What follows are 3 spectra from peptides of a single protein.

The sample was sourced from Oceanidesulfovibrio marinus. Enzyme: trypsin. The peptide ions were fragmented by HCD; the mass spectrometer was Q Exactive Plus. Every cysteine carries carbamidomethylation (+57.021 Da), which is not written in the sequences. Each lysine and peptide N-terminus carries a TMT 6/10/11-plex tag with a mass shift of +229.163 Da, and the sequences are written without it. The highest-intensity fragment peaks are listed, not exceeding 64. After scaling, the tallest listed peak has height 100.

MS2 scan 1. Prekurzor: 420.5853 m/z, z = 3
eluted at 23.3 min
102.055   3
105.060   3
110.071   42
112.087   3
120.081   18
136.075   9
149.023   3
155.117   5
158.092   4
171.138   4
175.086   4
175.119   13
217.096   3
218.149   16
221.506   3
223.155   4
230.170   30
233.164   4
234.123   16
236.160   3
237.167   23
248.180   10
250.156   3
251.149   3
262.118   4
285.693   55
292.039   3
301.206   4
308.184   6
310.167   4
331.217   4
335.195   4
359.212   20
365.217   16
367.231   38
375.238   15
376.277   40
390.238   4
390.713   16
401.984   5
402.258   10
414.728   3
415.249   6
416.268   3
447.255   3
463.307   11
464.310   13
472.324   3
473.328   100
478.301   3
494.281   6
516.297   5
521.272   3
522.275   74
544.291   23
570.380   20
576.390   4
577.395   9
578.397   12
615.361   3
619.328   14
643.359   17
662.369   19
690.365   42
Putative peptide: EYPAPPK
Est. probability: 98%
Alternative assignments: nothing close
Explained peaks: 102.055 is E immonium, 136.075 is Y immonium, 230.170 is whole tag, 237.167 is y2++, 285.693 is y3++, 331.217 is a1, 359.212 is b1, 376.277 is y1, 473.328 is y2, 494.281 is a2, 522.275 is b2, 570.380 is y3, 619.328 is b3, 662.369 is a4, 690.365 is b4

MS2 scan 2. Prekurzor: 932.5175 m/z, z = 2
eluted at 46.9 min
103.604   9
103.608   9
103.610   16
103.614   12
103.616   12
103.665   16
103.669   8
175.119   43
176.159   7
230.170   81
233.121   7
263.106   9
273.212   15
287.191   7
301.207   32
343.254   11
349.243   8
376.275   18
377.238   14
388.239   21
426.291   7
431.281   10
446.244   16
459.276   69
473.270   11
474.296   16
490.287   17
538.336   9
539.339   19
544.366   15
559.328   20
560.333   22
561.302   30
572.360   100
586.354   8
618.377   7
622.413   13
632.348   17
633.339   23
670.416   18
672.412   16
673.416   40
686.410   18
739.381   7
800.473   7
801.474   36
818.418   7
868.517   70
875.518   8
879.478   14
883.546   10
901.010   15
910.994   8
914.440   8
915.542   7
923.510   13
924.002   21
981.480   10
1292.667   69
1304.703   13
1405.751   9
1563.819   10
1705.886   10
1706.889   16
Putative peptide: ASALPTIYGENMVLR
Est. probability: 99%
Alternative assignments: nothing close
Explained peaks: 175.119 is y1, 230.170 is whole tag, 273.212 is a1, 301.207 is b1, 388.239 is b2, 431.281 is a3, 459.276 is b3, 544.366 is a4, 572.360 is b4, 632.348 is y5, 818.418 is y7, 883.546 is b7, 923.510 is parent-H2O++, 924.002 is parent-NH3++, 981.480 is y8, 1292.667 is y11, 1405.751 is y12, 1563.819 is y14

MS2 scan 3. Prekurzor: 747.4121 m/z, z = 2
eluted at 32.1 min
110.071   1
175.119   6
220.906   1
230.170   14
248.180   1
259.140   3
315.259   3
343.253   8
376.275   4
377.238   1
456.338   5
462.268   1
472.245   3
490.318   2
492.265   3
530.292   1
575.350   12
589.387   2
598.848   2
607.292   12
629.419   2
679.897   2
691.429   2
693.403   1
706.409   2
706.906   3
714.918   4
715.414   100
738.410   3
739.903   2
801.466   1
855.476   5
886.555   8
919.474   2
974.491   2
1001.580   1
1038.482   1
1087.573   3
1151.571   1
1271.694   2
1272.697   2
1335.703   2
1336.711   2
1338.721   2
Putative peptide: LISNM[Oxidation]DISVTR
Est. probability: 99%
Alternative assignments: nothing close
Explained peaks: 175.119 is y1, 230.170 is whole tag, 259.140 is y2-NH3, 315.259 is a1, 343.253 is b1, 456.338 is b2, 462.268 is y4, 575.350 is y5, 715.414 is parent-CH4SO++, 738.410 is parent-H2O++, 855.476 is b6-CH4SO, 919.474 is b6, 974.491 is y9-CH4SO, 1038.482 is y9, 1087.573 is y10-CH4SO, 1151.571 is y10

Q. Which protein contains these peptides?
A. General secretion pathway protein GspE (DQK91_01705, A0A6P1ZLK9).

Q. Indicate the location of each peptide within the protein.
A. EYPAPPK (216-222), LISNMDISVTR (234-244), ASALPTIYGENMVLR (264-278).

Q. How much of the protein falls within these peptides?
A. Residue count: 33 covered of 555 total (6%).